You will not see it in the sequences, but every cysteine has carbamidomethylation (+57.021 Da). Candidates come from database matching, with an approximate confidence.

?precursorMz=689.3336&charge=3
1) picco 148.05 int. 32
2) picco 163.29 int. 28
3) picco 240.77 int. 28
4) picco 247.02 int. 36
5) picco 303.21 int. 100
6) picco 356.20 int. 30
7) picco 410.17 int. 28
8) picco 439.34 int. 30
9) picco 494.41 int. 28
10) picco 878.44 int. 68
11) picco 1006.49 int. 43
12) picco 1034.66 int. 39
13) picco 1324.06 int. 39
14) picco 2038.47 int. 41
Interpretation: LNQQHGSASHGAPFSEDKR
Probability: 0.60
Next best: something unlisted, 0.40
Fragment assignments: 303.21 y2+; 878.44 y7+; 1006.49 y9+; 356.20 b3+

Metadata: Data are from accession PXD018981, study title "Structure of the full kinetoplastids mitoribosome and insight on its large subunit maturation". Species listed for the study: Leishmania tarentolae and Trypanosoma cruzi cruzi. Digestion protease: trypsin. Fragmentation: HCD; instrument: Q Exactive.